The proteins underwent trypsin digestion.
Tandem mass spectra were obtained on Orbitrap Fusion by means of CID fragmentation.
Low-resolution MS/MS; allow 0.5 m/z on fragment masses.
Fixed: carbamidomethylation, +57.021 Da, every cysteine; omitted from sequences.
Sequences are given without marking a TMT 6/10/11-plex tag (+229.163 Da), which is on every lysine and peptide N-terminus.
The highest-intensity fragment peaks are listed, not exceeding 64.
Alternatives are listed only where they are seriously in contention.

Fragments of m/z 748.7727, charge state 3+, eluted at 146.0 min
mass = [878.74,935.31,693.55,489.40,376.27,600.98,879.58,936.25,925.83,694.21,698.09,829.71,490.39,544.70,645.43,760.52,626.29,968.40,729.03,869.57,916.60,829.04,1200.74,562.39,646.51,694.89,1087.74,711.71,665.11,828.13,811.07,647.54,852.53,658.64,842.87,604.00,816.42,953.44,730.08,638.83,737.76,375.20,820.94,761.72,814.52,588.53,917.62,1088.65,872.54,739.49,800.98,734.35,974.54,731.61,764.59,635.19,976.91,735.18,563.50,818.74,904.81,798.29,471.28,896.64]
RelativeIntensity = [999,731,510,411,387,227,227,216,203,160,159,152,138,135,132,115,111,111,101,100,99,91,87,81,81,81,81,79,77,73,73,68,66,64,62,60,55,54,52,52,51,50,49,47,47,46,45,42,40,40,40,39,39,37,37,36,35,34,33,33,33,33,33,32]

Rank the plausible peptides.
LQGSVMELLQGVDGVIK
Match probability: 99%

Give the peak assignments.
y1 +K = 376.27; y2 +I = 489.40; y3 +V = 588.53; y4 +G = 645.43; y5 +D = 760.52; y7 +GV = 916.60; b7 = 974.54; b8 +L = 1087.74; b8++ = 544.70; b9 +L = 1200.74; b9++ = 600.98; b11++ +QG = 693.55; b14++ +VDG = 829.04; b15++ +V = 878.74; b16++ +I = 935.31; b15-H2O++ = 869.57; y2 13C = 490.39; y5 13C = 761.72; y7 13C = 917.62; b8 13C = 1088.65

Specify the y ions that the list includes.
y1, y2, y3, y4, y5 and y7.

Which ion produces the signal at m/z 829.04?
Ion b14++ is the peak at m/z 829.04: the first 14 residues (LQGSVMELLQGVDG), charge 2+.

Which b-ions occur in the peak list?
b7, b8, b9, b11, b14, b15 and b16.